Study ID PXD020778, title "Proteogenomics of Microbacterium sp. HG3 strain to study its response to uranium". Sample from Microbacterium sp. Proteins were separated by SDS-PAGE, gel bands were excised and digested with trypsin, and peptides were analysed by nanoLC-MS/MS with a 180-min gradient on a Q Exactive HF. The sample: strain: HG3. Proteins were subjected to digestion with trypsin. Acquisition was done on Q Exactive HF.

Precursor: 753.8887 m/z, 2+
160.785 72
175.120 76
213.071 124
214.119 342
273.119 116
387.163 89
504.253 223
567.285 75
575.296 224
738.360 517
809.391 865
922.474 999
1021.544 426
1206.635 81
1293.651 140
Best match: VNSGQVIAYAGNTGR (confident)
PTMs: none; Chemical formula: C63H103N21O22; Calculated monoisotopic mass: 1505.7587 Da; Mass error: +2.8 ppm; Matched intensity: 96%; Protein: M23 family metallopeptidase (F6W70_12450, A0AAD3X0R0); Residues: 408-422; Neutral mass: 1505.763 Da
Peaks accounted for:
160.785 72 ?
175.120 76 y1
213.071 124 ?
214.119 342 b2
273.119 116 int SGQ
387.163 89 int NSGQ
504.253 223 y5
567.285 75 b6-18
575.296 224 y6
738.360 517 y7
809.391 865 y8
922.474 999 y9
1021.544 426 y10
1206.635 81 y12
1293.651 140 y13